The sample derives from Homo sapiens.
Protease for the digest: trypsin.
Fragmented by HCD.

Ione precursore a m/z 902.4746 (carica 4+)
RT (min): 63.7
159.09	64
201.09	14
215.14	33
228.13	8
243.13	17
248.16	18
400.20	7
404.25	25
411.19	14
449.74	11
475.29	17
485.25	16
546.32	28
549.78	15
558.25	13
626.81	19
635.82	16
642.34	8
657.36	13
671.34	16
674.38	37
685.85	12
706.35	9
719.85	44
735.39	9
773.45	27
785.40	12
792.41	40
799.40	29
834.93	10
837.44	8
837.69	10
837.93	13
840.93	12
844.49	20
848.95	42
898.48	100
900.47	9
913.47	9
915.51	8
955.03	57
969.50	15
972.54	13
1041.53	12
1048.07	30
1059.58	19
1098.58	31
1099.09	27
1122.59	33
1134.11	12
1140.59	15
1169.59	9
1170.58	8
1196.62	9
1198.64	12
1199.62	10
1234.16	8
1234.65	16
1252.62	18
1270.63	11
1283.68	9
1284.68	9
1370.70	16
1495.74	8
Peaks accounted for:
m/z 248.16: y2 +TK
m/z 404.25: y4 +GV
m/z 475.29: y5 +A
m/z 546.32: y6 +A
m/z 674.38: y7 +Q
m/z 773.45: y8 +V
m/z 844.49: y9 +A
m/z 915.51: y10 +A
m/z 972.54: y11 +G
m/z 1059.58: y12 +S
m/z 1196.62: y13 +H
m/z 1283.68: y14 +S
m/z 642.34: y14^2
m/z 1370.70: y15 +S
m/z 685.85: y15^2
m/z 735.39: y16^2 +V
m/z 792.41: y17^2 +N
m/z 848.95: y18^2 +L
m/z 898.48: y19^2 +V
m/z 955.03: y20^2 +L
m/z 1048.07: y21^2 +W
m/z 1134.11: y23^2 +AT
m/z 1198.64: y24^2 +E
m/z 1234.16: y25^2 +A
m/z 243.13: b2 +EL
m/z 913.47: b8
m/z 1041.53: b9 +Q
m/z 1140.59: b10 +V
m/z 657.36: y7-17
m/z 1122.59: b10-18
m/z 1495.74: b14-17
m/z 215.14: a2
m/z 201.09: internal-AE
m/z 228.13: internal-QV
m/z 411.19: internal-PPSE
m/z 558.25: internal-PPSEF
m/z 671.34: internal-PPSEFL
m/z 159.09: imm(W)
m/z 1234.65: y25^2 iso1
m/z 1284.68: y14 iso1
Call: ELPPSEFLQVAEATWLVLNVSSHSGAAVQAAGVTK (confidence 0.99)
PTMs: none; Chemical formula: C162H256N42O51; Theoretical neutral mass: 3605.8730 Da; Intensity explained: 70%; Bonds covered: 25 of 34; Neutral mass: 3605.869 Da; Order taken from the database: E1-L2, P3-L8, A13-T14, G32-V33, T34-K35